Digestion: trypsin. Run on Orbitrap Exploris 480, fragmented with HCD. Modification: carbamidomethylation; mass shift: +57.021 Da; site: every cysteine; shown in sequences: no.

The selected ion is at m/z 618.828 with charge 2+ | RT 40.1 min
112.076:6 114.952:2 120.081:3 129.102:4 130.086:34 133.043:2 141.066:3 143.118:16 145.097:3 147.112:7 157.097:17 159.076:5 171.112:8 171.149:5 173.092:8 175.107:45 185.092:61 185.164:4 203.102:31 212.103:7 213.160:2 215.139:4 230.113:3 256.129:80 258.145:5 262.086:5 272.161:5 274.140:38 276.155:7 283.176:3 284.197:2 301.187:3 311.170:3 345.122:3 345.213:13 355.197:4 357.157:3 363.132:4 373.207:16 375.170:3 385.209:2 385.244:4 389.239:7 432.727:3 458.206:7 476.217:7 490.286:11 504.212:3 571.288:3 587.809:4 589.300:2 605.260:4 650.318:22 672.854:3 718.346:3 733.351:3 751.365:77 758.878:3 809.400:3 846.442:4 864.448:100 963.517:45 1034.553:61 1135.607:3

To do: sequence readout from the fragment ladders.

Neutral precursor mass: 1235.641 Da, from m/z 618.828 at charge 2+.

The y-ion series, read from the C-terminus, with a start of 19.018 (water plus a proton):
y1 147.112: +128.094 = K
y2 276.155: +129.043 = E
y3 389.239: +113.084 = L/I
y4 490.286: +101.047 = T
y5 650.318: +160.032 = C(+57.02)
y6 751.365: +101.047 = T
y7 864.448: +113.083 = L/I
y8 963.517: +99.069 = V
y9 1034.553: +71.036 = A
y10 1135.607: +101.054 = T
MH+ exceeds the last y ion by 101.04, corresponding to T

b ions read from the N-terminal end; the starting point is a proton (1.007):
b2 203.102: +202.095 = possibly A + M, or T + T
b3 274.140: +71.038 = A
b4 373.207: +99.067 = V

The spectrum matches TTAVITCTLEK, whose calculated mass is 1235.643 Da. Telling L from I takes more than these masses.

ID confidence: very strong, 99%
Explained peaks: 129.102 is y1-H2O | 130.086 is y1-NH3 | 133.043 is Imm-C(cam) | 143.118 is int AV-CO | 145.097 is int TA-CO | 147.112 is y1 | 171.112 is int AV | 173.092 is int TA | 175.107 is a2 | 185.092 is b2-H2O | 185.164 is int VI-CO | 203.102 is b2 | 213.160 is int VI | 215.139 is int IT | 256.129 is b3-H2O | 258.145 is y2-H2O | 262.086 is int TC | 272.161 is int TAV | 274.140 is b3 | 276.155 is y2 | 284.197 is int AVI | 345.122 is int TCT-H2O | 345.213 is a4 | 355.197 is b4-H2O | 357.157 is int ITC-H2O | 363.132 is int TCT | 373.207 is b4 | 375.170 is int ITC | 385.244 is int TAVI | 389.239 is y3 | 432.727 is y7²⁺ | 476.217 is int ITCT | 490.286 is y4 | 504.212 is int CTLE | 650.318 is y5 | 733.351 is y6-H2O | 751.365 is y6 | 846.442 is y7-H2O | 864.448 is y7 | 963.517 is y8 | 1034.553 is y9 | 1135.607 is y10